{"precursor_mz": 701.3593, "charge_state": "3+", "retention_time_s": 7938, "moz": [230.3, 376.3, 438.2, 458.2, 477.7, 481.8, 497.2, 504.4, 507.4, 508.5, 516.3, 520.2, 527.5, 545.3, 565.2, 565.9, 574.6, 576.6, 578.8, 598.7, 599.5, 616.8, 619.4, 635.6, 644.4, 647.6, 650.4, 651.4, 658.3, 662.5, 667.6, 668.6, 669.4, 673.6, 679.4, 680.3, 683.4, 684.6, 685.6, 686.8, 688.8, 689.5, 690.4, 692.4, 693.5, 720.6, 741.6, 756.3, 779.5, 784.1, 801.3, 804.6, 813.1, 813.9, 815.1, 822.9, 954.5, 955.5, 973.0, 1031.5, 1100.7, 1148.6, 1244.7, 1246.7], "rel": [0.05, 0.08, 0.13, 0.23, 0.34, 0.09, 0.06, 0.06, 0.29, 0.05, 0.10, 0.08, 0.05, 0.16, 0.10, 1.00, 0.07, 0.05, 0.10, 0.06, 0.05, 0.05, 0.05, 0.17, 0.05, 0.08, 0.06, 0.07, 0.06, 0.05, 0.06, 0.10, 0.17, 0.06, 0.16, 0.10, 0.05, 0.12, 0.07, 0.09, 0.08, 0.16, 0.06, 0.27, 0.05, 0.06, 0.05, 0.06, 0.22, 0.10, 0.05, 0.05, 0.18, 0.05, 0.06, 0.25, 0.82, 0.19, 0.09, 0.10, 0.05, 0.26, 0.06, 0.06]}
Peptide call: [TMT6plex]-ASNPEFSSVPAQISPEGR, probability 0.90
PTMs: a TMT 6/10/11-plex tag on the N-terminus
Theoretical neutral mass: 2101.0643 Da
Matched intensity: 48%
Backbone bonds with an ion: 7 of 17
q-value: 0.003
Cleavage: one end was not made by the enzyme
Ion assignments:
565.9 → b9-H2O++
954.5 → y9
477.7 → y9++
1148.6 → b9
822.9 → b14++
458.2 → y4
779.5 → b13++
955.5 → y9 isotope
545.3 → y5
438.2 → b6++
1031.5 → b8-H2O
481.8 → b7++
658.3 → y6
599.5 → b4

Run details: This one is from Rattus norvegicus. Experimental condition: strain: Han Wistar (RjHan:WI); time: 12 weeks on diet; diet: CDAA and CSAA animals mixed in one TMT plex. Proteins were subjected to digestion with trypsin. Mass spectrometer: Orbitrap Fusion Lumos. Fragmentation method: CID. Low-resolution MS/MS; allow 0.5 m/z on fragment masses.